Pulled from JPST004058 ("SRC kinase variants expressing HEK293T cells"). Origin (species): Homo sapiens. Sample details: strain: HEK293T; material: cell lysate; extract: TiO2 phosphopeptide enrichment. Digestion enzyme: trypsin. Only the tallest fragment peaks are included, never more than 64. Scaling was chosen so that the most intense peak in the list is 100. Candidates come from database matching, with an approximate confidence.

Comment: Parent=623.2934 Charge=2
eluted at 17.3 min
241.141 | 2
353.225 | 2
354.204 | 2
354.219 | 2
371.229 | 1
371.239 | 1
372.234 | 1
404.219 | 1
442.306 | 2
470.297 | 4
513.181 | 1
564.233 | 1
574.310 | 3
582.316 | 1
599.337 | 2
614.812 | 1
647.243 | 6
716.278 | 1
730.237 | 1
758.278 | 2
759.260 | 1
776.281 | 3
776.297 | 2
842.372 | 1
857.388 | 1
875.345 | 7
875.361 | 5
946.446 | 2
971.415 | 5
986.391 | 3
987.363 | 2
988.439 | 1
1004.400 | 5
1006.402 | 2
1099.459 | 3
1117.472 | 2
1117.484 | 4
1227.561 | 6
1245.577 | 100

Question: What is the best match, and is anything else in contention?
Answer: KLEVEY(+79.97)EQK (confident, 99%)

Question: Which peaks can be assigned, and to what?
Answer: 353.225 b3-18 | 354.204 b3-17 | 371.229 b3 | 404.219 y3 | 442.306 a4 | 470.297 b4 | 574.310 parent-98^2 | 582.316 b5-17 | 599.337 b5 | 647.243 y4 | 758.278 y5-18 | 759.260 y5-17 | 776.281 y5 | 842.372 b6 | 875.361 y6 | 971.415 b7 | 986.391 y7-18 | 987.363 y7-17 | 1004.400 y7 | 1099.459 b8 | 1117.484 y8 | 1245.577 parent

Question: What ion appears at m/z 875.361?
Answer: m/z 875.361 is identified as y6, representing the last 6 residues (VEYEQK), charge 1+.

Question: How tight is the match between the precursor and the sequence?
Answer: m/z (calc) = 623.2918; error = +2.6 ppm.

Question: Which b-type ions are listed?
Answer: b3, b4, b5, b6, b7 and b8.

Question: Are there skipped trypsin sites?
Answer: The number of missed sites is 1: after K1.